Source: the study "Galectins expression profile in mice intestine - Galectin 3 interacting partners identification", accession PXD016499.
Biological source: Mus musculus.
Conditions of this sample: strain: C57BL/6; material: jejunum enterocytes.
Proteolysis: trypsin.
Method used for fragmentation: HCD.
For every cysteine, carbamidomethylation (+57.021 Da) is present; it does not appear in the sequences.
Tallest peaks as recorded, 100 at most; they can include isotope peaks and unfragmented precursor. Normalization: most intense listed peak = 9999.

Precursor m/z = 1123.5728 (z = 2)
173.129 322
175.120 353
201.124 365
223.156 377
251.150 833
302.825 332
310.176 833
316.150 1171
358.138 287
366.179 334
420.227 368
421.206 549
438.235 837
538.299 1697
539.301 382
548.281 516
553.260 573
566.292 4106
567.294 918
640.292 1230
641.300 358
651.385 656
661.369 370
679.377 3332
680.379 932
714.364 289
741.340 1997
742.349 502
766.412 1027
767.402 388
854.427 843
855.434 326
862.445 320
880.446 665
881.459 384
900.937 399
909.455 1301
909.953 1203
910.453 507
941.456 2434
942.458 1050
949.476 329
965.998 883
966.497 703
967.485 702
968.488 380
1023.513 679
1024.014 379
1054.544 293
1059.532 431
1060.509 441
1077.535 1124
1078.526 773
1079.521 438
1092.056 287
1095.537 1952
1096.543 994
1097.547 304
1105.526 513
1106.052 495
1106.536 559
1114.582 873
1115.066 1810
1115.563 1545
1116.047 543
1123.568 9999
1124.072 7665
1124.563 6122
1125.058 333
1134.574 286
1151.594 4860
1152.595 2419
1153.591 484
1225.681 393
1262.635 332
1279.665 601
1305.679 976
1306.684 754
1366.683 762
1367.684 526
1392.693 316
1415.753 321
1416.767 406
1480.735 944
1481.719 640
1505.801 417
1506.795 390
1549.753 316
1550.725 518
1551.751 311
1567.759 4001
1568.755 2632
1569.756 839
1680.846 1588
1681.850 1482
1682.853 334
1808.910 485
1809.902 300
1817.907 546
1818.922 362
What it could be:
* TVDLHISNSQPISLTSDQYK (0.99)
Elemental formula: C97H156N26O35 | Calculated mass: 2245.1226 Da | Precursor error: +3.7 ppm | Cleavages seen: 17 of 19 | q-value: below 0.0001 | Precursor neutral mass: 2245.131 Da | Order not fixed by the main ion series: T1-V2, Y19-K20
Assigned peaks: 173.129 is a2, 201.124 is b2, 223.156 is internal-LH-CO, 251.150 is internal-LH, 310.176 is y2, 316.150 is b3, 366.179 is internal-DLH, 420.227 is y3-H2O, 421.206 is y3-NH3, 438.235 is y3, 538.299 is a5, 539.301 is a5 13C, 548.281 is b10++, 553.260 is y4, 566.292 is b5, 567.294 is b5 13C, 640.292 is y5, 641.300 is y5 13C, 651.385 is a6, 661.369 is b6-H2O, 679.377 is b6, 680.379 is b6 13C, 741.340 is y6, 742.349 is y6 13C, 766.412 is b7, 854.427 is y7, 855.434 is y7 13C, 862.445 is b8-H2O, 880.446 is b8, 900.937 is y16-NH3++, 909.455 is y16++, 909.953 is y16++ 13C, 910.453 is y16++ 13C2, 941.456 is y8, 942.458 is y8 13C, 949.476 is b9-H2O, 965.998 is y17++, 966.497 is y17++ 13C, 967.485 is b9, 968.488 is b9 13C, 1023.513 is y18++, 1024.014 is y18++ 13C, 1054.544 is y9, 1077.535 is b10-H2O, 1095.537 is b10, 1096.543 is b10 13C, 1097.547 is b10 13C2, 1115.066 is precursor-NH3++, 1115.563 is precursor-NH3++ 13C, 1123.568 is precursor++, 1124.072 is precursor++ 13C, 1134.574 is y10-NH3, 1151.594 is y10, 1152.595 is y10 13C, 1153.591 is y10 13C2, 1262.635 is y11-NH3, 1279.665 is y11, 1305.679 is b12, 1306.684 is b12 13C, 1366.683 is y12, 1367.684 is y12 13C, 1480.735 is y13, 1505.801 is b14, 1506.795 is b14 13C, 1549.753 is y14-H2O, 1550.725 is y14-NH3, 1567.759 is y14, 1568.755 is y14 13C, 1569.756 is y14 13C2, 1680.846 is y15, 1681.850 is y15 13C, 1682.853 is y15 13C2, 1808.910 is b17, 1809.902 is b17 13C, 1817.907 is y16, 1818.922 is y16 13C